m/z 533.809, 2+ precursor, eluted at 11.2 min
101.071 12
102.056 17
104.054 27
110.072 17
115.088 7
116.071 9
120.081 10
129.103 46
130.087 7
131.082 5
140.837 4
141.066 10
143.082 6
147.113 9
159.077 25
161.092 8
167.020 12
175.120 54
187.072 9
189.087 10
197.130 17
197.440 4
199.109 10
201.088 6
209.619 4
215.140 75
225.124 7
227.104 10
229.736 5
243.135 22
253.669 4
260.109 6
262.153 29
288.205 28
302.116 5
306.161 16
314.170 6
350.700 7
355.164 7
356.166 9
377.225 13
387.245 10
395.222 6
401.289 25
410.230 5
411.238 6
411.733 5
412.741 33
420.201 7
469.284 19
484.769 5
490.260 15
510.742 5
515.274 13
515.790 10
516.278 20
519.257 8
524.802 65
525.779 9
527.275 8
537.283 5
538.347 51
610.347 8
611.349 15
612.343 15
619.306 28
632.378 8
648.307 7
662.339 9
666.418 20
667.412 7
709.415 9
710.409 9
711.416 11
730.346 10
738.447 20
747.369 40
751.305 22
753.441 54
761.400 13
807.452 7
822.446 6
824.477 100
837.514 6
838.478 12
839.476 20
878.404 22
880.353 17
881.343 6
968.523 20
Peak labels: 175.12 y1, 288.21 y2, 401.29 y3, 538.35 y4, 753.44 y6, 377.23 y6(2+), 824.48 y7, 412.74 y7(2+), 469.28 y8(2+), 243.14 b2, 314.17 b3, 807.45 y7-NH3, 225.12 b2-H2O, 648.31 b6-H2O, 761.40 b7-H2O, 102.06 a1, 215.14 a2, 524.80 precursor-H2O(2+), 131.08 int. AS-CO, 141.07 int. AS-H2O, 159.08 int. AS, 101.07 imm. Q, 110.07 imm. H
First choice: ELASQHLIR (0.99)
Backbone bonds with an ion: 7 of 8
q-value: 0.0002
Taxon: Acididesulfobacillus acetoxydans
Precursor neutral mass: 1065.603 Da

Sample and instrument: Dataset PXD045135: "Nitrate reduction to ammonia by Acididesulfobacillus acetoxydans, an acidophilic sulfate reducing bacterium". Sample organism: Acididesulfobacillus acetoxydans. Conditions of this sample: strain: DSM 29876; material: cells; medium: anoxic basal medium with glycerol and yeast extract; time: mid-exponential phase; treatment: nitrate as electron acceptor (20 mM nitrate). The proteins underwent trypsin digestion. MS/MS on Orbitrap Exploris 480, fragmentation by HCD.